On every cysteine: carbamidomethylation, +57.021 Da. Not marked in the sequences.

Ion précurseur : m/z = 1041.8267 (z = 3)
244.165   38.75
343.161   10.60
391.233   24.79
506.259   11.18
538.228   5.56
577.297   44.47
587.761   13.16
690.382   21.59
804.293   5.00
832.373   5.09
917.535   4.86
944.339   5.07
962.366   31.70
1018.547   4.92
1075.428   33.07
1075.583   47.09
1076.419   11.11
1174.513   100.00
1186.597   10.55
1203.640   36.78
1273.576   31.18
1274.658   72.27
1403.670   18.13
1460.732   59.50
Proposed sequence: SWHDDYSALVVENFGEAQGTNILADFPK
Assignment confidence: 0.99
Mods: none | Elemental formula: C141H203N35O46 | Theoretical neutral mass: 3122.4621 Da | Bonds covered: 15 of 27 | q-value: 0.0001 | Taxon: Pseudomonas putida | Order not shown by the fragments: S1-Y6, S7-A8, E12-F14, G15-E16, T20-I22, P27-K28
Fragment annotation: {"244.17": "y2", "343.16": "internal VEN", "391.23": "y3", "506.26": "y4", "538.23": "b9^2", "577.30": "y5", "587.76": "b10^2", "690.38": "y6", "804.29": "b6", "832.37": "b14^2", "944.34": "b8-H2O", "962.37": "b8", "1018.55": "y9", "1075.58": "y10", "1174.51": "b10", "1186.60": "y11-NH3", "1203.64": "y11", "1273.58": "b11", "1274.66": "y12", "1460.73": "y14"}

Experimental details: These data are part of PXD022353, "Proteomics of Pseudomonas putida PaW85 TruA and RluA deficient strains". Origin (species): Pseudomonas putida KT2440. The sample: strain: PaW85 (KT2440 isogenic); material: whole cells; genotype: truA deletion; medium: M9 glucose + casamino acids; time: mid-log phase. The protein sample was treated with trypsin for digestion. Run on LTQ Orbitrap XL.